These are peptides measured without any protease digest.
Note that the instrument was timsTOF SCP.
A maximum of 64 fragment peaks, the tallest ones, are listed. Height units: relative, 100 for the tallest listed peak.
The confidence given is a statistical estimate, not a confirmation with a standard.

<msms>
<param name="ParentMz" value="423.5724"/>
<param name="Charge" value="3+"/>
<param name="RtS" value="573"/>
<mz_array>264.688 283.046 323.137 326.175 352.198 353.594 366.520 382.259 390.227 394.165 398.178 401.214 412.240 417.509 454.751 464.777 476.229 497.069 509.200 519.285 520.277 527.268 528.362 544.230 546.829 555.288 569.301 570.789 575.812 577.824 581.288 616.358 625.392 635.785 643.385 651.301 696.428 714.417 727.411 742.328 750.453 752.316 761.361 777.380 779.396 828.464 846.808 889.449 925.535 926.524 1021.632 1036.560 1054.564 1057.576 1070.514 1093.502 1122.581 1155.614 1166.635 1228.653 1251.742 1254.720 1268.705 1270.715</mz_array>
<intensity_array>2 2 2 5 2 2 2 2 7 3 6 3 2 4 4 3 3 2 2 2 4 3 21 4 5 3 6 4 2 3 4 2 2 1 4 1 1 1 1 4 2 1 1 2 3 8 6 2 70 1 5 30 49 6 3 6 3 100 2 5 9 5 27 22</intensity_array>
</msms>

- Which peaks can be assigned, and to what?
  528.362 -> y4, 264.688 -> y4++, 643.385 -> y5, 714.417 -> y6, 828.464 -> y7, 925.535 -> y8, 1054.564 -> y9, 352.198 -> y9+++, 1155.614 -> y10, 555.288 -> b5, 1122.581 -> b10, 625.392 -> y5-H2O, 696.428 -> y6-H2O, 454.751 -> y8-NH3++, 1036.560 -> y9-H2O, 519.285 -> y9-NH3++, 569.301 -> y10-H2O++, 326.175 -> b3-H2O, 1268.705 -> prec, 382.259 -> int. PRK, 926.524 -> y8 13C

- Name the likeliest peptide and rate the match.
  LTEPNADPRKK, probability 0.99